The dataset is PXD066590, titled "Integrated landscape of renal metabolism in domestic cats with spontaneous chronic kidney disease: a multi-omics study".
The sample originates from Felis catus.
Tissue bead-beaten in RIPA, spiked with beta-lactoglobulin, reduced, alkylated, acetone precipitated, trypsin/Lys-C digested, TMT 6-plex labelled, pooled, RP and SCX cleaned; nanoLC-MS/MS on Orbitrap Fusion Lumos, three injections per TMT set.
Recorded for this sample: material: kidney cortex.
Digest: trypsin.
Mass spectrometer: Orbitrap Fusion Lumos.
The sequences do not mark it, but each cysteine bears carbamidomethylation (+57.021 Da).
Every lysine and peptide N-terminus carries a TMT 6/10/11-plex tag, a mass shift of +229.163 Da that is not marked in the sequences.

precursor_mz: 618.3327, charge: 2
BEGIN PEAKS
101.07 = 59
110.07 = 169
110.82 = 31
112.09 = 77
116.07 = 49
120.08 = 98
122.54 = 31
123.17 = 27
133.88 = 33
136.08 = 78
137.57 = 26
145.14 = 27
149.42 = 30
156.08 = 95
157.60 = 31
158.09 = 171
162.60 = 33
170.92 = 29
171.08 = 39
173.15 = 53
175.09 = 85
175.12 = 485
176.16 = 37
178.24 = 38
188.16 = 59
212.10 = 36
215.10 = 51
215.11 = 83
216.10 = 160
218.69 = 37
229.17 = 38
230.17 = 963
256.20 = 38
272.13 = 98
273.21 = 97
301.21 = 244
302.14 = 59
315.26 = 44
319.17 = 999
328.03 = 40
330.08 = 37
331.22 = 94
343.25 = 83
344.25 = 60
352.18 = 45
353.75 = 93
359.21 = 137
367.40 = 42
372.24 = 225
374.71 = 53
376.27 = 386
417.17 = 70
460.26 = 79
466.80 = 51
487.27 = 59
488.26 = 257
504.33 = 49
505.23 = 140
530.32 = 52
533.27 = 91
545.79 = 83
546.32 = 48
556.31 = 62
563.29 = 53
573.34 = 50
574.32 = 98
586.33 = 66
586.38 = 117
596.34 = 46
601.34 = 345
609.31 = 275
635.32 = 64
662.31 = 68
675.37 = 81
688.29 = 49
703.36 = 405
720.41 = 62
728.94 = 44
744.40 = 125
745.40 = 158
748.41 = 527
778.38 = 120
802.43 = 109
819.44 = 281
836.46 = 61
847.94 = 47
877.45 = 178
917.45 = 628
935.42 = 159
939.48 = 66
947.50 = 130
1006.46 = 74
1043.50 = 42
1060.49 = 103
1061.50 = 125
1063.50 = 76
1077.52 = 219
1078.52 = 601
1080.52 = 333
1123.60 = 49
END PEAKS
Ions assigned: intact tag 230.17, b4+ 748.41, y1+ 175.12, b3+ 601.34, b5+ 819.44, b2+ 488.26, y7+ 877.45, y1-NH3+ 158.09, b1+ 359.21, b6+ 947.50, immonium F 120.08, y2-NH3+ 272.13, a1+ 331.22, a2+ 460.26, immonium R-NH3 112.09, y5+ 635.32, a4+ 720.41, immonium Q 101.07, y6++ 374.71, a3+ 573.34
Proposed sequence: EEIFAQNR (prob. 99%)
Mods: only the fixed ones; Theoretical neutral mass: 1234.6509 Da; Precursor error: -0.0 ppm; Share of listed intensity explained: 32%; Bond coverage: 7 of 7; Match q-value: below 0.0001; Organism: Felis catus; Neutral mass: 1234.651 Da